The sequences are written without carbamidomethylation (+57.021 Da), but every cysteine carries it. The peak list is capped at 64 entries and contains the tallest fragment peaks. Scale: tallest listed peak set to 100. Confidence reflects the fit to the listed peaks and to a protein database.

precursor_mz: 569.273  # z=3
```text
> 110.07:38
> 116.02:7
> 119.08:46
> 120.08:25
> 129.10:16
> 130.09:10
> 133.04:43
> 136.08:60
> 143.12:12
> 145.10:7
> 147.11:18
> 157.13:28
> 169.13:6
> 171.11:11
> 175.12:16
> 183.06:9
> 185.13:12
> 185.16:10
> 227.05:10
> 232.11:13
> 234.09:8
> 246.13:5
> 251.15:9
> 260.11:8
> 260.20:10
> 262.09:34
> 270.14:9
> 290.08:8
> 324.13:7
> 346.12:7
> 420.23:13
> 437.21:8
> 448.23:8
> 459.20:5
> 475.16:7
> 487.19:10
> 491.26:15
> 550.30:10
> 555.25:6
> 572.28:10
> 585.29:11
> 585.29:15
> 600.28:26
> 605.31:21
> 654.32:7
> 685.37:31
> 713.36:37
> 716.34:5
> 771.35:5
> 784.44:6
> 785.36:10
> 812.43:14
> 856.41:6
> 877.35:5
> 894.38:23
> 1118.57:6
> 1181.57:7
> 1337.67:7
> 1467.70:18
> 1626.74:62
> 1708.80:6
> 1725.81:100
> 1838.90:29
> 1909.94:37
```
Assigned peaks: y1 +K 147.11; y2 +I 260.20; y3 +C 420.23; y4 +A 491.26; y5 +N 605.31; y7 +CE 894.38; b4 487.19; b5 +L 600.28; b6 +L 713.36; b7 +V 812.43; y1-18 129.10; y1-17 130.09; y6-18 716.34; y7-17 877.35; y12-18 1467.70; b13-18^2 771.35; a4 459.20; a5 572.28; a6 685.37; a7 784.44; internal GEH 324.13; internal NAC 346.12; internal GEHL 437.21; internal CENA 475.16; immonium H 110.07; immonium C(cam) 133.04; immonium Y 136.08
Sequence: YGEHLLVCENACIK - 0.99
PTMs: only the fixed ones
Elemental formula: C73H116N20O23S2
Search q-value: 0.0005

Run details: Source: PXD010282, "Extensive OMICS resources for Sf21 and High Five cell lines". Species in the dataset: Spodoptera frugiperda and Trichoplusia ni. Recorded for this sample: strain: Sf21; material: cells; extract: tryptic peptides, high pH reversed-phase prefractionated; method: MaxQuant Andromeda peak list, HCD FTMS. The peptides come from proteins digested with trypsin. Fragments with a clear isotope pattern were recalculated as singly charged ions.